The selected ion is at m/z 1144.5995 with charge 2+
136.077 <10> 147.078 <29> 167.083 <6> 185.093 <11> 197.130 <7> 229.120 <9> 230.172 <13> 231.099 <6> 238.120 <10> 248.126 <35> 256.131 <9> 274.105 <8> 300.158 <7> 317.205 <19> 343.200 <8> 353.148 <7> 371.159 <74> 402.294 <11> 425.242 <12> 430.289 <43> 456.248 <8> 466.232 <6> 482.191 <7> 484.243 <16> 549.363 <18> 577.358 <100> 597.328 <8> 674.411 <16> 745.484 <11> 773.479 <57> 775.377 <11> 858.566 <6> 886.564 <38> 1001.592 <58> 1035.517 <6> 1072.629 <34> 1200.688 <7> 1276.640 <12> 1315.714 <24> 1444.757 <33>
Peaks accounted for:
* 147.078 = y1
* 248.126 = y2
* 317.205 = b1
* 430.289 = b2
* 577.358 = b3
* 674.411 = b4
* 773.479 = b5
* 886.564 = b6
* 1001.592 = b7
* 1072.629 = b8
* 1200.688 = b10
* 1315.714 = b11
* 1444.757 = b12
* 231.099 = y2-NH3
* 343.200 = y3-H2O
* 402.294 = a2
* 549.363 = a3
* 745.484 = a5
* 858.566 = a6
* 167.083 = internal PS-H2O
* 185.093 = internal PS
* 197.130 = internal PV
* 229.120 = internal ID
* 238.120 = internal PSA-H2O
* 256.131 = internal PSA
* 274.105 = internal SAD
* 300.158 = internal IDA
* 371.159 = internal PSAD
* 425.242 = internal PVID
* 484.243 = internal PSADL
* 597.328 = internal PSADLL
* 230.172 = tag ion
Matches: {"(tmt)-SLFPVIDAAGDEPSADLLTQ": "tentative, 50%", "(tmt)-SIFPVIDAAGDEPSADLLTQ": "tentative, 50%"}
Observed mass: 2287.184 Da

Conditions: The sample was obtained from Cupriavidus necator H16. Experimental condition: strain: H16; material: cells. Proteolytic enzyme: trypsin. The instrument in this experiment was Q Exactive. Note that fragments of known charge are reported as if singly charged.